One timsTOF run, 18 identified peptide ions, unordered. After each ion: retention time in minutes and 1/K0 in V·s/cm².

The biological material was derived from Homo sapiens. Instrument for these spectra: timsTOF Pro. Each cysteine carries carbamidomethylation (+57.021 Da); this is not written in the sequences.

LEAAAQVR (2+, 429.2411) RT 21.5 min; 1/K0 = 0.791
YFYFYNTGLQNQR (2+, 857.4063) RT 64.6 min; 1/K0 = 1.107
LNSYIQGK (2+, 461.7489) RT 24.8 min; 1/K0 = 0.788
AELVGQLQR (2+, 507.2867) RT 35.8 min; 1/K0 = 0.858
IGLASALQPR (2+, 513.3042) RT 49.7 min; 1/K0 = 0.887
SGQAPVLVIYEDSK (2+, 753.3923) RT 60.0 min; 1/K0 = 1.007
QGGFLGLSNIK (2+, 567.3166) RT 60.3 min; 1/K0 = 0.894
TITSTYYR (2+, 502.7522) RT 29.0 min; 1/K0 = 0.844
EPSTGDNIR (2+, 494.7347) RT 17.0 min; 1/K0 = 0.825
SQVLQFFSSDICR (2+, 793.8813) RT 74.0 min; 1/K0 = 1.045
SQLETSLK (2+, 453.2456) RT 26.2 min; 1/K0 = 0.811
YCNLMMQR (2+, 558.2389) RT 36.8 min; 1/K0 = 0.889
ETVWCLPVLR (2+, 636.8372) RT 79.6 min; 1/K0 = 0.909
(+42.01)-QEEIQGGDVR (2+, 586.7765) RT 24.8 min; 1/K0 = 0.892
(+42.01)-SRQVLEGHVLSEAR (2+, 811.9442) RT 53.8 min; 1/K0 = 1.088
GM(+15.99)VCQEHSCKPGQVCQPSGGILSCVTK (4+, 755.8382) RT 41.8 min; 1/K0 = 1.017
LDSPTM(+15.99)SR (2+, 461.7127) RT 8.0 min; 1/K0 = 0.786
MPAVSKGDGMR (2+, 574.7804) RT 31.2 min; 1/K0 = 0.879